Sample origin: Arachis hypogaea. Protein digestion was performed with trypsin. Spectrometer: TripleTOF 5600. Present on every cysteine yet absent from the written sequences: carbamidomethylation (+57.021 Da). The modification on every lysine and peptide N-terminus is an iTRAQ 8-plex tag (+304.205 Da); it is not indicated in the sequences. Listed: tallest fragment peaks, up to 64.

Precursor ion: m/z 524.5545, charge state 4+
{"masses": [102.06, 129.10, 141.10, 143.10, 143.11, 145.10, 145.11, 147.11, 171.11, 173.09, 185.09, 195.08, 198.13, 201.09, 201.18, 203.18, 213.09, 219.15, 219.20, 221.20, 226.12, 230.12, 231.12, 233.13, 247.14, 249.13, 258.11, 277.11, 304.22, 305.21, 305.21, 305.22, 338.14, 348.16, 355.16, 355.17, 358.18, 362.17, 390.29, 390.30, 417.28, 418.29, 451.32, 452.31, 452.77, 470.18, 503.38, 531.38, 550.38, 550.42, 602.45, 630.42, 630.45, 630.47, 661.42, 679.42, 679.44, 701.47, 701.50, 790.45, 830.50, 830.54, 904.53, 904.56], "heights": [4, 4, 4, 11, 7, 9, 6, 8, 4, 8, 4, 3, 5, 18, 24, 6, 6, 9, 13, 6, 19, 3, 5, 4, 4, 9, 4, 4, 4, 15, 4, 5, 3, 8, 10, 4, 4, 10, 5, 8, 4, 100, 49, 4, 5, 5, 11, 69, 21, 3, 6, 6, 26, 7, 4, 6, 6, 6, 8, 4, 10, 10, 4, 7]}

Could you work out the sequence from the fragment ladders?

The neutral mass calculated from the precursor m/z 524.5545 and charge 4+ is 2094.189 Da.

We read the y series from the C-terminus, starting from water plus a proton (19.018):
y1 451.32: +432.30 = K(+304.21)
y2 550.38: +99.06 = V
y3 679.44: +129.06 = E
Last y -> MH+ (whole peptide): 1415.76 = unidentified residues

b series (read from the N-terminus; start 1.007, a proton):
b1 418.29: +417.28 = L/I with the terminal +304.21
b2 531.38: +113.09 = L/I
b3 630.45: +99.07 = V
b4 701.50: +71.05 = A
b5 830.54: +129.04 = E

b 830.54 plus y 679.44 differs from the neutral mass plus two protons by 586.22 = unidentified residues

Combined: LLVAE[gap 586.22]EVK. These steps give only the mass of each gap. Mass does not tell L from I, so L stands for either.

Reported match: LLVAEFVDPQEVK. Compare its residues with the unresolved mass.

586.22 Da is FVDPQ, whose residues add up to 586.275.
The peptide's calculated mass is 2094.219 Da.

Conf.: 99%
Explained peaks:
AE-CO internal 173.09
DP-CO internal 185.09
AE internal 201.09
DP internal 213.09
FV-CO internal 219.15
PQ internal 226.12
FV internal 247.14
AEF internal 348.16
PQE internal 355.16
FVD internal 362.17
a1 390.30
b1 418.29
y1 451.32
y5(2+) 452.77
a2 503.38
b2 531.38
y2 550.38
a3 602.45
b3 630.45
y3-H2O 661.42
y3 679.44
b4 701.50
y4-NH3 790.45
b5 830.54
y5 904.53